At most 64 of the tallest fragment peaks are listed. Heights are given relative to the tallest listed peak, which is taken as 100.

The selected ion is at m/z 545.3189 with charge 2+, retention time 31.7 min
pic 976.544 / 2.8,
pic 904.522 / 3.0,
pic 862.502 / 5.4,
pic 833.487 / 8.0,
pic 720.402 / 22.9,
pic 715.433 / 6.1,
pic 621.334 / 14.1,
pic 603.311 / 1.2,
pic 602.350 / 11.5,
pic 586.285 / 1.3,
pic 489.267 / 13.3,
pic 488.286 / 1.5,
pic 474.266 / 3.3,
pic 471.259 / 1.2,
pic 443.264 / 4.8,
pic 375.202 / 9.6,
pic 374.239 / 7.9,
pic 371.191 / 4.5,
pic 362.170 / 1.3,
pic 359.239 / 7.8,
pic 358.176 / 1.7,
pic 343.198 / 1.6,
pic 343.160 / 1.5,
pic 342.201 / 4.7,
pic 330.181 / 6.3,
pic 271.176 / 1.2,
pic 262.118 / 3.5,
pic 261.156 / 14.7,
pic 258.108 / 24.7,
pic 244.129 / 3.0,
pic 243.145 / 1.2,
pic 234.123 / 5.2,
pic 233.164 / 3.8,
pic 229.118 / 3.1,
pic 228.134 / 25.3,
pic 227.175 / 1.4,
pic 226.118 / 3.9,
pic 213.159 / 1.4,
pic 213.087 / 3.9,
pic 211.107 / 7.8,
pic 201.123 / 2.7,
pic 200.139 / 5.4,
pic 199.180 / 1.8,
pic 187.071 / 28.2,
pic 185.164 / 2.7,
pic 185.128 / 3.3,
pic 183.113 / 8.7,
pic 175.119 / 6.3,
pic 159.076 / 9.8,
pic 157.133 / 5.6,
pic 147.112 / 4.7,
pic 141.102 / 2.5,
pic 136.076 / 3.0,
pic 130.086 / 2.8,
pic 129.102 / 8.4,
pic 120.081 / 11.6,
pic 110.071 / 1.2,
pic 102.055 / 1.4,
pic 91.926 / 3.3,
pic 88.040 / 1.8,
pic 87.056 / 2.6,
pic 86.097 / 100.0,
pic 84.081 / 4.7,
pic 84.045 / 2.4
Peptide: INFLIDINK
Confidence: 99%
Calculated mass: 1088.6230 Da
Share of listed intensity explained: 59%
Bond coverage: 8 of 8
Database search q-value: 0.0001
Protein match: Flagellar Assembly Protein A N-terminal region domain-containing protein (Cst_c07250, L7VMP2)
Position in protein: 87-95
Organism: Thermoclostridium stercorarium
Precursor neutral mass: 1088.623 Da
Residues the ladder does not order: none
Peak annotations: L/I immonium 86.097, b2 228.134, y2 261.156, y4 489.267, F immonium 120.081, y5 602.350, b3 375.202, y1-H2O 129.102, y3 374.239, b2-NH3 211.107, y6 715.433, a2 200.139, y7 862.502, int(NF-CO) 234.123, int(LID) 342.201, K-NH3 immonium 84.081, y1 147.112, int(NF) 262.118, int(ID) 229.118, y2-NH3 244.129, y8 976.544, y1-NH3 130.086, int(ID-CO) 201.123, N immonium 87.056, D immonium 88.040, int(LI-CO) 199.180, b3-NH3 358.176, b4 488.286, int(DIN) 343.160, int(LI) 227.175, b4-NH3 471.259, y2-H2O 243.145

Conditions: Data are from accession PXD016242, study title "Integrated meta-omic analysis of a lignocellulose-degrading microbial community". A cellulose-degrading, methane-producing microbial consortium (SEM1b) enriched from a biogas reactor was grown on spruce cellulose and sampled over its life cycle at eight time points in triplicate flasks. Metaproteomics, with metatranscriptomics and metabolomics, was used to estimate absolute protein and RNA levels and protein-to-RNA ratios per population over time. enzyme=trypsin. Run on Q Exactive, fragmented with HCD.